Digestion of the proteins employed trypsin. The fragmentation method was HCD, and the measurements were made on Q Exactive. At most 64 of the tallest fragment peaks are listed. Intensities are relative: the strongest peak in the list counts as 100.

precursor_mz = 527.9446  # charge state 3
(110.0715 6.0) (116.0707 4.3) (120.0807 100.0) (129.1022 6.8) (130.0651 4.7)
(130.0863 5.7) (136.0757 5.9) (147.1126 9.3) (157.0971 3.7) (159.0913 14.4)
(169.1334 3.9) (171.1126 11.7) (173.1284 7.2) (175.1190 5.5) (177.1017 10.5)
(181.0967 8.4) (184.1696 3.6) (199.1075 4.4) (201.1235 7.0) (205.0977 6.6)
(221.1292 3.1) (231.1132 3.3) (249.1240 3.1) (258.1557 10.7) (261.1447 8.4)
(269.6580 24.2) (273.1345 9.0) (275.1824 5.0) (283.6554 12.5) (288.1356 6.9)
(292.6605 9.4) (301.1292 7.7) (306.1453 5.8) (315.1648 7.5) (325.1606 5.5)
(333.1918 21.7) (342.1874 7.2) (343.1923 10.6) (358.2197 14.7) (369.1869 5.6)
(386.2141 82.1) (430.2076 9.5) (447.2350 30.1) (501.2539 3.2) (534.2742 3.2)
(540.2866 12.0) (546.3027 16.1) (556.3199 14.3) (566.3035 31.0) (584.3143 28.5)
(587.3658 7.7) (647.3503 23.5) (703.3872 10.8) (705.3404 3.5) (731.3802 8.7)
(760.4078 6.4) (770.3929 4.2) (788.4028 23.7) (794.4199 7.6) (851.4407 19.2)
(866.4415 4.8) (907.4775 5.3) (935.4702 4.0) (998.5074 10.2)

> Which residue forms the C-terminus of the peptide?
K, lysine.

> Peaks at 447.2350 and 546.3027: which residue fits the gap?
Here the gap is 99.0677, a match for valine (V) with its residue mass of 99.0684.

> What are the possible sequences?
RTQPTFGFTVNWK (99%)

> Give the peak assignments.
120.0807 is Imm-F; 129.1022 is y_1-H2O; 130.0863 is y_1-NH3; 147.1126 is y_1; 159.0913 is Imm-W; 171.1126 is PT-CO internal; 173.1284 is TV-CO internal; 177.1017 is FG-CO internal; 181.0967 is PT-H2O internal; 199.1075 is PT internal; 201.1235 is TV internal; 205.0977 is FG internal; 221.1292 is TF-CO internal; 231.1132 is TF-H2O internal; 249.1240 is TF internal; 258.1557 is b_2; 273.1345 is NW-CO internal; 283.6554 is b_5-H2O 2+; 288.1356 is TFG-H2O internal; 292.6605 is b_5 2+; 301.1292 is NW internal; 306.1453 is TFG internal; 315.1648 is TVN internal; 333.1918 is y_2; 358.2197 is a_3; 369.1869 is b_3-NH3; 386.2141 is b_3; 430.2076 is y_3-NH3; 447.2350 is y_3; 546.3027 is y_4; 556.3199 is a_5; 566.3035 is b_5-H2O; 584.3143 is b_5; 647.3503 is y_5; 703.3872 is a_6; 731.3802 is b_6; 760.4078 is a_7; 770.3929 is b_7-H2O; 788.4028 is b_7; 794.4199 is y_6; 851.4407 is y_7; 907.4775 is a_8; 935.4702 is b_8; 998.5074 is y_8

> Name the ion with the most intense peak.
That's Imm-F at m/z 120.0807, in other words the immonium ion of phenylalanine.

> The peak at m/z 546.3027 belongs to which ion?
Identity of m/z 546.3027: y_4 - the last 4 residues (VNWK), charge 1+.